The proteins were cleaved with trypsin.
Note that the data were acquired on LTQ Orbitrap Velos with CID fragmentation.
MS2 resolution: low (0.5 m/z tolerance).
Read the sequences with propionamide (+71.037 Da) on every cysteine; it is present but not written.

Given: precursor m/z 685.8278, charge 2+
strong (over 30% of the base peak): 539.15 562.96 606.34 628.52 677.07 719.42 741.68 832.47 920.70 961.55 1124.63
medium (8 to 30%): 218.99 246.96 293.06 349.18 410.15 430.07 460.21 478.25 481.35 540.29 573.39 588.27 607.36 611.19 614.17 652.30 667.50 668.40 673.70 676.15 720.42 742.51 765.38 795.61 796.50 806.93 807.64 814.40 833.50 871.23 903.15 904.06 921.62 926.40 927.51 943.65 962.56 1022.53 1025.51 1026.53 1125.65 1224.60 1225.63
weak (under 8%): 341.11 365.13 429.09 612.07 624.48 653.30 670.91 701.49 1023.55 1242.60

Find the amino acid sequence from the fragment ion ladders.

The precursor ion (m/z 685.8278, charge 2+) has a neutral mass of 1369.641 Da.

Start at 19.018 (water plus a proton) and follow the y series from the C-terminus:
y? 349.18: +330.16 = possibly C(+71.04) + R (order not shown)
y? 478.25: +129.07 = E
y? 606.34: +128.09 = K/Q
y? 719.42: +113.08 = L/I
y? 832.47: +113.05 = L/I
y? 961.55: +129.08 = E
y? 1124.63: +163.08 = Y
The last y ion falls 246.02 short of MH+, which corresponds to possibly D + M, or F + V, or M(+15.99) + V (order not shown)

b ions read from the N-terminal end; the starting point is a proton (1.007):
b? 410.15: +409.14 = a stretch of undetermined residues
b? 539.15: +129.00 = E
b? 652.30: +113.15 = L/I
b? 765.38: +113.08 = L/I
b? 1022.53: +257.15 = possibly A + W, or E + K/Q, or R + T (order not shown)
b? 1224.60: +202.07 = possibly A + M, or D + S, or T + T (order not shown)
Difference between MH+ less water and the last b ion: 128.04 = K/Q

Putting the steps together: (246.02 Da)YELL(K/Q)E(202.07 Da)(K/Q). This is not a full sequence. Leu and Ile weigh the same, so both are written L.

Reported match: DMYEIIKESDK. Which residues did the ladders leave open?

DM weighs 246.067, for the gap of 246.02.
SD weighs 202.059, for the gap of 202.07.
Whole peptide: calculated 1369.644 Da, measured 1369.641.

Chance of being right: 0.99
Peaks accounted for:
y3: 349.18
y4: 478.25
y5: 606.34
y6: 719.42
y7: 832.47
y8: 961.55
y8^2+: 481.35
y9: 1124.63
y9^2+: 562.96
y10^2+: 628.52
b3: 410.15
b4: 539.15
b5: 652.30
b6: 765.38
b8: 1022.53
b10: 1224.60
y4-H2O: 460.21
y6-H2O: 701.49
precursor-H2O^2+: 677.07
b4 13C: 540.29
y5 13C: 607.36
b5 13C: 653.30
y6 13C: 720.42
y7 13C: 833.50
y8 13C: 962.56
b8 13C: 1023.55
y9 13C: 1125.65
b10 13C: 1225.63